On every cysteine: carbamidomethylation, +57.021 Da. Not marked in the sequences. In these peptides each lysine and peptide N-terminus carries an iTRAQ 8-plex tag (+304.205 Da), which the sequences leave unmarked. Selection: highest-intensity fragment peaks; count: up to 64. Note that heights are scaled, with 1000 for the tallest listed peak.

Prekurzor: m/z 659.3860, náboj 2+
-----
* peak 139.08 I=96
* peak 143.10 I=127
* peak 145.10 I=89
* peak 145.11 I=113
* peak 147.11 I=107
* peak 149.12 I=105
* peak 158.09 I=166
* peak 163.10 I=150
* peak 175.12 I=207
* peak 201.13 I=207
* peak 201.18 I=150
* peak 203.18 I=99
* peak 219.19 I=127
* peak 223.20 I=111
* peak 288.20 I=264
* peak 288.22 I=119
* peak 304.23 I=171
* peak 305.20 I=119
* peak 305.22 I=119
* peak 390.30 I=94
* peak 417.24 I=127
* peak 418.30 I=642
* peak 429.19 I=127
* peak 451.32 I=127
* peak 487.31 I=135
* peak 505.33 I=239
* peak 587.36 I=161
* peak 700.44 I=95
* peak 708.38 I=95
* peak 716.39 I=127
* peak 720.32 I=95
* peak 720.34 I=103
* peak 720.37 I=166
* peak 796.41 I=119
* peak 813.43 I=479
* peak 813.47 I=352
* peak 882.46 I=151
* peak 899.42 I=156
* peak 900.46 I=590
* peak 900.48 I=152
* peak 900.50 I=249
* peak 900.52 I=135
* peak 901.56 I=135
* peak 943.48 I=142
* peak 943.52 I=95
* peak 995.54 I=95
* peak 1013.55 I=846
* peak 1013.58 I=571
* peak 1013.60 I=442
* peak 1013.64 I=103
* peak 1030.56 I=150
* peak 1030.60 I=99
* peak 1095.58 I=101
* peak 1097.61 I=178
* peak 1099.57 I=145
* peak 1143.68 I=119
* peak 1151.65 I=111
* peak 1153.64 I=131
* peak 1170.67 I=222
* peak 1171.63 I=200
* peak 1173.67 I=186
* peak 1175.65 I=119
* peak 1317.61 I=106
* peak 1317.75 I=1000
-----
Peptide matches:
1. LSPLGEELR (prob. 0.99)
PTMs: only the fixed ones; Chemical formula: C51[13C]7H100N15[15N]O18; Monoisotopic mass: 1316.7607 Da; Backbone bonds with an ion: 6 of 8; Observed mass: 1316.757 Da; Stretches of unproven order: L4-E6
Ion assignments:
-----
* peak 139.08 I=96 (unknown)
* peak 143.10 I=127 (unknown)
* peak 145.10 I=89 (unknown)
* peak 145.11 I=113 (unknown)
* peak 147.11 I=107 (unknown)
* peak 149.12 I=105 (unknown)
* peak 158.09 I=166 (y1-NH3)
* peak 163.10 I=150 (unknown)
* peak 175.12 I=207 (y1)
* peak 201.13 I=207 (unknown)
* peak 201.18 I=150 (unknown)
* peak 203.18 I=99 (unknown)
* peak 219.19 I=127 (unknown)
* peak 223.20 I=111 (unknown)
* peak 288.20 I=264 (y2)
* peak 288.22 I=119 (unknown)
* peak 304.23 I=171 (unknown)
* peak 305.20 I=119 (unknown)
* peak 305.22 I=119 (unknown)
* peak 390.30 I=94 (a1)
* peak 417.24 I=127 (y3)
* peak 418.30 I=642 (b1)
* peak 429.19 I=127 (unknown)
* peak 451.32 I=127 (unknown)
* peak 487.31 I=135 (b2-H2O)
* peak 505.33 I=239 (b2)
* peak 587.36 I=161 (unknown)
* peak 700.44 I=95 (unknown)
* peak 708.38 I=95 (unknown)
* peak 716.39 I=127 (y6)
* peak 720.32 I=95 (unknown)
* peak 720.34 I=103 (unknown)
* peak 720.37 I=166 (unknown)
* peak 796.41 I=119 (y7-NH3)
* peak 813.43 I=479 (y7)
* peak 813.47 I=352 (unknown)
* peak 882.46 I=151 (y8-H2O)
* peak 899.42 I=156 (unknown)
* peak 900.46 I=590 (unknown)
* peak 900.48 I=152 (y8)
* peak 900.50 I=249 (unknown)
* peak 900.52 I=135 (unknown)
* peak 901.56 I=135 (unknown)
* peak 943.48 I=142 (unknown)
* peak 943.52 I=95 (unknown)
* peak 995.54 I=95 (unknown)
* peak 1013.55 I=846 (unknown)
* peak 1013.58 I=571 (unknown)
* peak 1013.60 I=442 (unknown)
* peak 1013.64 I=103 (unknown)
* peak 1030.56 I=150 (b7)
* peak 1030.60 I=99 (unknown)
* peak 1095.58 I=101 (unknown)
* peak 1097.61 I=178 (unknown)
* peak 1099.57 I=145 (unknown)
* peak 1143.68 I=119 (b8)
* peak 1151.65 I=111 (unknown)
* peak 1153.64 I=131 (unknown)
* peak 1170.67 I=222 (unknown)
* peak 1171.63 I=200 (unknown)
* peak 1173.67 I=186 (unknown)
* peak 1175.65 I=119 (unknown)
* peak 1317.61 I=106 (unknown)
* peak 1317.75 I=1000 (unknown)
-----

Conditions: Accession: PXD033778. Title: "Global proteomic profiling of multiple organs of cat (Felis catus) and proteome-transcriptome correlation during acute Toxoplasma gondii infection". The specimen is from Felis catus. Conditions of this sample: time: 7 days post-infection. Proteins were digested with trypsin. Analysis was carried out on TripleTOF 5600.